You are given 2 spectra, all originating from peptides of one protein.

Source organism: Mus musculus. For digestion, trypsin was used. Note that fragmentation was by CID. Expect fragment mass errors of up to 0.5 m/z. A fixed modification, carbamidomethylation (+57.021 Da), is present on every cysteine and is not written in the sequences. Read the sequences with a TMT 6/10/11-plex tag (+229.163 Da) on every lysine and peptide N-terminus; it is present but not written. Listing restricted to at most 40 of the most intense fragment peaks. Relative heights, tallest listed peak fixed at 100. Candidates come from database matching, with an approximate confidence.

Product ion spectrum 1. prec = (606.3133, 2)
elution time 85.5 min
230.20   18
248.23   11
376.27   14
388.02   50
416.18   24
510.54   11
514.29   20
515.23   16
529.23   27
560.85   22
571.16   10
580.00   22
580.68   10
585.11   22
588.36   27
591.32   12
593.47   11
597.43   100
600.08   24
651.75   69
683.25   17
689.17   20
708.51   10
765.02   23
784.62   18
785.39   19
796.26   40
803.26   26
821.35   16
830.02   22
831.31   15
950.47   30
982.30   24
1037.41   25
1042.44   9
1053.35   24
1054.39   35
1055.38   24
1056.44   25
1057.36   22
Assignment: WLCNFSR
How sure: confident
Fragment matches: 388.02 (a1), 416.18 (b1), 529.23 (b2), 597.43 (precursor-H2O^2), 683.25 (y5), 689.17 (b3), 785.39 (b4-H2O), 796.26 (y6), 803.26 (b4), 950.47 (b5), 1037.41 (b6)

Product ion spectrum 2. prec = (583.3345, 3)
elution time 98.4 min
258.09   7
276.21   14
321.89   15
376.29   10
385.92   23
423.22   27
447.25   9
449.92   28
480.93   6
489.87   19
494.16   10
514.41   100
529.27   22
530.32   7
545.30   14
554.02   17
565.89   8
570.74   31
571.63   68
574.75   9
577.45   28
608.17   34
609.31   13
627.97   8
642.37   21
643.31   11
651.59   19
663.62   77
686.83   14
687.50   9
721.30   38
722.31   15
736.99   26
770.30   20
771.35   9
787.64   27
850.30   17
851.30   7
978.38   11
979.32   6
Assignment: LSVLQQELNAFTR
How sure: confident
Fragment matches: 258.09 (y2-H2O), 276.21 (y2), 423.22 (y3), 449.92 (b6^2), 480.93 (y8-H2O^2), 489.87 (y8^2), 494.16 (y4), 514.41 (b7^2), 529.27 (b3), 530.32 (b3+i), 554.02 (y9^2), 570.74 (b8^2), 577.45 (precursor-H2O^3), 608.17 (y5), 609.31 (y5+i), 627.97 (b9^2), 642.37 (b4), 643.31 (b4+i), 663.62 (b10^2), 721.30 (y6), 722.31 (y6+i), 736.99 (b11^2), 770.30 (b5), 771.35 (b5+i), 787.64 (b12^2), 850.30 (y7), 851.30 (y7+i), 978.38 (y8), 979.32 (y8+i)

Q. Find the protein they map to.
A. Microtubule cross-linking factor 2 (Mtcl2, E1U8D0).